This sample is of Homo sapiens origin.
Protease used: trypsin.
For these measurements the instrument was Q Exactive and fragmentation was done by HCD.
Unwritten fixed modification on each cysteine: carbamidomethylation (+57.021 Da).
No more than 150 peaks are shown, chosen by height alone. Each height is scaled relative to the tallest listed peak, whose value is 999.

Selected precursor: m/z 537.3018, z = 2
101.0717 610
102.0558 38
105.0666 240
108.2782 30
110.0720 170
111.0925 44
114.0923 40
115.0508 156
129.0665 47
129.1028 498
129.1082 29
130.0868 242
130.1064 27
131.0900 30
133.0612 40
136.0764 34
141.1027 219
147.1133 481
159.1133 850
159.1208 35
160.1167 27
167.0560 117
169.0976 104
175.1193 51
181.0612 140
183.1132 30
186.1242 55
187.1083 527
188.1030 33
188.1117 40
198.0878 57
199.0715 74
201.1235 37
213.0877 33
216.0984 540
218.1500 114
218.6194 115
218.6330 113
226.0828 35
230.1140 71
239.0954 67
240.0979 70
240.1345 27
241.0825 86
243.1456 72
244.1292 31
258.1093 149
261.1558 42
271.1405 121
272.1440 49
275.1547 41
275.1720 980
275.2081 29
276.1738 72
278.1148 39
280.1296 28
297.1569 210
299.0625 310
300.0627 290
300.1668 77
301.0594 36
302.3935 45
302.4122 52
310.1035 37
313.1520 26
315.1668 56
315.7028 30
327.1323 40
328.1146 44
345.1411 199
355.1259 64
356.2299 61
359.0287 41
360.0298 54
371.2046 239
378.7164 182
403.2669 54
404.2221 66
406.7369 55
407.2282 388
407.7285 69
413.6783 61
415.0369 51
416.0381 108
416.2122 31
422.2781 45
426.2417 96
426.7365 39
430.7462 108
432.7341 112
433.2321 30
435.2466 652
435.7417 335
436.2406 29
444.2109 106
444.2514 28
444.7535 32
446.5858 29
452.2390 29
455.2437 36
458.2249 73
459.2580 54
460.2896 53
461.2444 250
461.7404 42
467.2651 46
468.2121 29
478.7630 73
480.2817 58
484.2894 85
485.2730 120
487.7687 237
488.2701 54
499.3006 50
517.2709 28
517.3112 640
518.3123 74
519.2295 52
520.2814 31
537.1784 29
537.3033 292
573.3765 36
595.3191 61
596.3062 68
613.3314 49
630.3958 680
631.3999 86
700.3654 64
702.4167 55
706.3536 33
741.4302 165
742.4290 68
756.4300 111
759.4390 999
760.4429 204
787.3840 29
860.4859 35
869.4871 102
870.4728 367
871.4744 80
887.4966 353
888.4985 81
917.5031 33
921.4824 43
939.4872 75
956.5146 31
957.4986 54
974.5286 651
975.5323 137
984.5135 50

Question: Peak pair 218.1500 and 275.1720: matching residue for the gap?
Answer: Peak-to-peak difference 57.0220; matches glycine (G), residue mass 57.0215.

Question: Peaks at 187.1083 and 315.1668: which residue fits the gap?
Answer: Between the peaks lies a gap of 128.0585, matching glutamine (Q), for which the residue mass is 128.0586.

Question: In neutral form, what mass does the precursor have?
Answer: Using (m/z − 1.00728) × 2, the mass is 1072.589 Da.

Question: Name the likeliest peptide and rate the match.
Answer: VSQELK[GG]GAK [very high]

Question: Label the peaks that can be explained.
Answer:
y1: 147.11
y2: 218.15
y3: 275.17
y4: 517.31
y5: 630.40
y5++: 315.70
y6: 759.44
y7: 887.50
y7++: 444.25
y8: 974.53
y8++: 487.77
b2: 187.11
b3: 315.17
b4: 444.21
y1-H2O: 129.10
y1-NH3: 130.09
y2-NH3: 201.12
y4-H2O: 499.30
y6-H2O: 741.43
y7-H2O: 869.49
y7-NH3: 870.47
y7-H2O++: 435.25
y7-NH3++: 435.74
y8-H2O: 956.51
y8-NH3: 957.50
y8-H2O++: 478.76
b2-H2O: 169.10
b3-H2O: 297.16
b8-H2O++: 455.24
a2: 159.11
a4: 416.21
prec++: 537.30
GA internal: 129.07
SQ-CO internal: 188.10
SQ-H2O internal: 198.09
SQ internal: 216.10
QE-CO internal: 230.11
QE-H2O internal: 240.10
QE internal: 258.11
K[GG]G internal: 300.17
SQE-H2O internal: 327.13
SQE internal: 345.14
LK[GG] internal: 356.23
K[GG]GA internal: 371.20
SQEL internal: 458.22
ELK[GG]-H2O internal: 467.27
LK[GG]GA internal: 484.29
ELK[GG] internal: 485.27
QELK[GG] internal: 613.33
immonium Q: 101.07
immonium E: 102.06
y1-H2O isotope: 130.11
y1-NH3 isotope: 131.09
a2 isotope: 160.12
b2 isotope: 188.11
y3 isotope: 276.17
y7-NH3++ isotope: 436.24
y8++ isotope: 488.27
y4 isotope: 518.31
y5 isotope: 631.40
y6-H2O isotope: 742.43
y6 isotope: 760.44
y7-NH3 isotope: 871.47
y7 isotope: 888.50
y8 isotope: 975.53

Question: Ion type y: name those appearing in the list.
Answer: y1, y2, y3, y4, y5, y6, y7 and y8.

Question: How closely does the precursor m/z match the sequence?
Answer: +1.3 ppm, based on a calculated m/z of 537.3011.

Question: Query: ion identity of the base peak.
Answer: At m/z 759.4390 the ion is y6, which denotes the last 6 residues (ELKGAK), charge 1+.

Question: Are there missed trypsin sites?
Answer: Zero.